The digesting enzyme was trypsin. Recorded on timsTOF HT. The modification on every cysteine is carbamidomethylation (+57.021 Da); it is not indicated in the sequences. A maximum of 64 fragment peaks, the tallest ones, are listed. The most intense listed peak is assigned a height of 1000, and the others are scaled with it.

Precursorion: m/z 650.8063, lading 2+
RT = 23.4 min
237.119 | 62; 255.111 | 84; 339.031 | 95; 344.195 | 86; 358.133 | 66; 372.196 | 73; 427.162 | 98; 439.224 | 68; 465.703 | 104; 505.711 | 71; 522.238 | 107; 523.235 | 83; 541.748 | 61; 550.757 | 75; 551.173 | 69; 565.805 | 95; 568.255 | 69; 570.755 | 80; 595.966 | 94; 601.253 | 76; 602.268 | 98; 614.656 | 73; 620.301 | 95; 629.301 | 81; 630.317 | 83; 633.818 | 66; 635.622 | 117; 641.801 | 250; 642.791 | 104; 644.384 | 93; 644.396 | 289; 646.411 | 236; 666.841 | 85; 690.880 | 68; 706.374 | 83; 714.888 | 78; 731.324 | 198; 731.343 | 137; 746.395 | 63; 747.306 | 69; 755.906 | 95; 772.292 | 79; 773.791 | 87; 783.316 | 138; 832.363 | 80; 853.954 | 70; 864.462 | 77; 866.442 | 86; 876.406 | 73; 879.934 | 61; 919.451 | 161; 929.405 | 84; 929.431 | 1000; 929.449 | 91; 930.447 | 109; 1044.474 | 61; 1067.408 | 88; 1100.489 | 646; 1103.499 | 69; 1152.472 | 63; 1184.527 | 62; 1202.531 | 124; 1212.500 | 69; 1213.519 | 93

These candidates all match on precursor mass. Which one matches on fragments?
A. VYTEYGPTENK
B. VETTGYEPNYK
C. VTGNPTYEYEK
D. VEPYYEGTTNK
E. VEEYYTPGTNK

Choice C (VTGNPTYEYEK). Totals of matched b and y ions: 0 for A, 0 for B, 8 for C, 0 for D and 0 for E.

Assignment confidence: near certain
Assigned peaks: 439.224 = y3, 522.238 = y8^2+, 541.748 = y9-H2O^2+, 550.757 = y9^2+, 568.255 = y4, 641.801 = precursor-H2O^2+, 731.324 = y5, 783.316 = internal PTYEYE, 832.363 = y6, 929.431 = y7, 1100.489 = y9, 1184.527 = y10-NH3